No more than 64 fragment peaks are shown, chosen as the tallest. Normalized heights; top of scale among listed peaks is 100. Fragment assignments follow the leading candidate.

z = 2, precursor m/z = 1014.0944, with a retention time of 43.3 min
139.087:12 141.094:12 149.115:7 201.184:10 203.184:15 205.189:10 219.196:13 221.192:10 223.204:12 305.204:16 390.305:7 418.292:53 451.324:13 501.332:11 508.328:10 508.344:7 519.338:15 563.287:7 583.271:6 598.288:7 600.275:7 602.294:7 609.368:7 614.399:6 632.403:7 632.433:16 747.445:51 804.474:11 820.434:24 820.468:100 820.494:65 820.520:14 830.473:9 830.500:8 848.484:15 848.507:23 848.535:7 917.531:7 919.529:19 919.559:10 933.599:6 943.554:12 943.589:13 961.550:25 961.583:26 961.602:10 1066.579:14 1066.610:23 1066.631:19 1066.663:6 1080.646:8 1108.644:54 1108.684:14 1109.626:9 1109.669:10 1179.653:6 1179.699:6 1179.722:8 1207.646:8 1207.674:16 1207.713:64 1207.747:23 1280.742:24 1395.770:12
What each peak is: [(451.324, "y1 +K(itraq8)"), (508.344, "y2 +G"), (820.494, "y5 +PNT"), (919.559, "y6 +V"), (1066.610, "y7 +F"), (1179.699, "y8 +I"), (1280.742, "y9 +T"), (1395.770, "y10 +D"), (418.292, "b1 +(itraq8)-L"), (519.338, "b2 +T"), (632.433, "b3 +L"), (747.445, "b4 +D"), (848.507, "b5 +T"), (961.583, "b6 +I"), (1108.644, "b7 +F"), (1207.713, "b8 +V"), (501.332, "b2-H2O"), (830.500, "b5-H2O"), (943.589, "b6-H2O"), (390.305, "a1"), (1179.722, "a8")]
Candidates, best first:
1. (itraq8)-LTLDTIFVPNTGK(itraq8) [0.99]
Modifications: an iTRAQ 8-plex tag on the N-terminus and an iTRAQ 8-plex tag on K13
Precursor error: -9.0 ppm
Explained intensity: 47%
From protein: Non-selective voltage-gated ion channel VDAC3 (VDAC3, A0ABI7ZET3)
Location: 97-109
Residues the ladder does not order: P9-T11

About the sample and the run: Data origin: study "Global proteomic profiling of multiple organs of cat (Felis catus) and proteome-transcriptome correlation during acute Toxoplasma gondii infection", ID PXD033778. The sample originates from Felis catus. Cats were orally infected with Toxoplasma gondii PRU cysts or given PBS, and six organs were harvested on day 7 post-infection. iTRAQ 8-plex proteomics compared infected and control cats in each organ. Experimental condition: time: 7 days post-infection. The proteins underwent trypsin digestion. The peptides were measured on TripleTOF 5600.